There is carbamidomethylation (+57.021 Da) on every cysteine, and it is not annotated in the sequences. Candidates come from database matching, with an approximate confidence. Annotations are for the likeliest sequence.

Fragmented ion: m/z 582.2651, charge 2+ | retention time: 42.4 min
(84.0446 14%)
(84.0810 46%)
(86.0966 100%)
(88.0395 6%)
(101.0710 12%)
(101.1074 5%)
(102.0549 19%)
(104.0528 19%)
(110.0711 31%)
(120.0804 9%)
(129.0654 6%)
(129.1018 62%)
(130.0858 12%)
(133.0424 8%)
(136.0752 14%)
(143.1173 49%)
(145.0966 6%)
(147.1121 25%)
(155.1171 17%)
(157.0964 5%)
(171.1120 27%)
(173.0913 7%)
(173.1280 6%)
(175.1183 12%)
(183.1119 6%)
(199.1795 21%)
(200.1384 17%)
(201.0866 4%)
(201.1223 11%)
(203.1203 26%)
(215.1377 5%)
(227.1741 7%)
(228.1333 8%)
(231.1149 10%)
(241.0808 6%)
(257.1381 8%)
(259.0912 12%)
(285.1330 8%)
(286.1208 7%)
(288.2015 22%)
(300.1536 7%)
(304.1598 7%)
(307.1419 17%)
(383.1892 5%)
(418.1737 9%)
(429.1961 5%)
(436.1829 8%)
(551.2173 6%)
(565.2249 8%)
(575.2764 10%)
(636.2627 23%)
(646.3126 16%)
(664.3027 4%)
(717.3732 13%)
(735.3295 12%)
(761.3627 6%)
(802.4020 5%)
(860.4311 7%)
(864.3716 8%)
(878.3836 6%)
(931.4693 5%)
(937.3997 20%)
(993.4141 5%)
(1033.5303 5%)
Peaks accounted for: {"147.1121": "y1", "307.1419": "y2", "436.1829": "y3", "565.2249": "y4", "636.2627": "y5", "735.3295": "y6", "864.3716": "y7", "993.4141": "y8", "171.1120": "b2", "300.1536": "b3", "429.1961": "b4", "129.1018": "y1-H2O", "130.0858": "y1-NH3", "418.1737": "y3-H2O", "143.1173": "a2", "84.0446": "imm. E-H2O", "84.0810": "imm. K-NH3", "86.0966": "imm. L/I", "101.1074": "imm. K", "102.0549": "imm. E", "133.0424": "imm. C(cam)"}
Likeliest peptide: GLEEVAEECK (0.99)
Modifications: only the fixed ones
Chemical formula: C47H78N12O20S
Calculated monoisotopic mass: 1162.5176 Da
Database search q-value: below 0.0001
Protein: Deoxyribodipyrimidine photo-lyase (cpdp, A0A671ULS9)
Residues: 167-176
Order taken from the database: G1-L2

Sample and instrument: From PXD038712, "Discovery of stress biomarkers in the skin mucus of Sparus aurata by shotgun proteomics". The sample derives from Sparus aurata. The proteins had been digested by trypsin. Measured on Q Exactive.